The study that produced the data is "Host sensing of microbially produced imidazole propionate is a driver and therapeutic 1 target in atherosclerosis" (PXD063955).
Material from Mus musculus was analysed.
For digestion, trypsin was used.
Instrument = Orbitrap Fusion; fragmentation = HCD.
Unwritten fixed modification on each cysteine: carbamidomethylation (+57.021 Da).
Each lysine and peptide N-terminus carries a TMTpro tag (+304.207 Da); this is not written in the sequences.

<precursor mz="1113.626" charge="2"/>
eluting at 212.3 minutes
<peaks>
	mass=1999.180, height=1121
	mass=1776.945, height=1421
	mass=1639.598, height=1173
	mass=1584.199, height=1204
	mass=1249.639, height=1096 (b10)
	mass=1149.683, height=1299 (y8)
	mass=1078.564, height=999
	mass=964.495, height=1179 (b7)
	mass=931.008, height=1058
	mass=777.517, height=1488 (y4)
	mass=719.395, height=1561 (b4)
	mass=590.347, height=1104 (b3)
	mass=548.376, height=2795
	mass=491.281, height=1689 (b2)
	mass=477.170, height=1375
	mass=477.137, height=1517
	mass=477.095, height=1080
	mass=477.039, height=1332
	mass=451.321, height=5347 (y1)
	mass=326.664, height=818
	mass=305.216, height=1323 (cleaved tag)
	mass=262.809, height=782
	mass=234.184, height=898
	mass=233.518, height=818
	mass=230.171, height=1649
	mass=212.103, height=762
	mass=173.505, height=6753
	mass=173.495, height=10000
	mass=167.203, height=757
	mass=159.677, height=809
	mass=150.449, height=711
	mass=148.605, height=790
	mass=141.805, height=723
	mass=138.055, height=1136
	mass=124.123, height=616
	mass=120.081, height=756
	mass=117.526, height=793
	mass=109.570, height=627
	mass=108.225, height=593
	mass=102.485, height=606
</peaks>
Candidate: GEVETSGIGDSILNVK
How sure: confident, 99%
Modifications: only the fixed ones | Molecular formula: C84[13C]14H166N20[15N]4O33 | Calculated mass: 2225.2400 Da | Explained intensity: 26% | Bonds covered: 8 of 15 | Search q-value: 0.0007 | Organism: Mus musculus | Residues whose order the peaks leave open: G1-E2, T5-G7, G9-D10, S11-I12, L13-V15